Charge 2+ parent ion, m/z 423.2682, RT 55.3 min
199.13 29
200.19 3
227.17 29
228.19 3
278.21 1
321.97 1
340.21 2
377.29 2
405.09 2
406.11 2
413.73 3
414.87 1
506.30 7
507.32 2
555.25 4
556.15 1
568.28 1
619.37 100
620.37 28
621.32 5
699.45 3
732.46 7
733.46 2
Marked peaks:
m/z 278.21: y2
m/z 377.29: y3
m/z 506.30: y4
m/z 619.37: y5
m/z 732.46: y6
m/z 227.17: b2
m/z 699.45: b6
m/z 199.13: a2
m/z 507.32: y4 13C
m/z 620.37: y5 13C
m/z 733.46: y6 13C
Candidates:
1) LLLEVMK | 99%
PTMs: none
Elemental formula: C39H72N8O10S
Error: +14.9 ppm
Bonds covered: 6 of 6
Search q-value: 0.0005
Observed mass: 844.522 Da
Order not fixed by the main ion series: none

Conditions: Recorded for this sample: organism: Azotobacter chroococcum; strain: NCIMB 8003; material: cells. The protease used was trypsin. The peptide ions were fragmented by CID; the mass spectrometer was Orbitrap Fusion. The fragment scans are low resolution (about ±0.5 m/z).